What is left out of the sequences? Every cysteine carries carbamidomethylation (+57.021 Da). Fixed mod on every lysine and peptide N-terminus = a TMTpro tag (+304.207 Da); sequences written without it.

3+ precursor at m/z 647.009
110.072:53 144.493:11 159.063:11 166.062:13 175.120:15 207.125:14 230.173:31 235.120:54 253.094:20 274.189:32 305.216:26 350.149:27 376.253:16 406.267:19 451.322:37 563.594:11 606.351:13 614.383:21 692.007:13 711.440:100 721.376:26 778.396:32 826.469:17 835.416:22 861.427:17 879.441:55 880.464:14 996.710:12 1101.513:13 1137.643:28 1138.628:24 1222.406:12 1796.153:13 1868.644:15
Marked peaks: y1 (451.322), y2 (614.383), y3 (711.440), y4 (826.469), b1 (376.253), b3 (606.351), b4 (721.376), b5 (778.396), b6 (879.441), b6-18 (861.427), internal-PH-28 (207.125), internal-PH (235.120), internal-HD (253.094), internal-PHD (350.149), imm. H (110.072), tag ion (305.216)
Possible sequences:
  ATEDGTPHDPYK (prob. 0.99)
Mods: only the fixed ones
Calculated monoisotopic mass: 1937.9980 Da
Explained intensity: 63%
From protein: Oxysterol-binding protein 1 (Osbp, Q3B7Z2)
Organism: Mus musculus

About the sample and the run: Sample species: Mus musculus. Sample conditions: material: medial prefrontal cortex. The protease used was trypsin. Instrument | Orbitrap Fusion Lumos.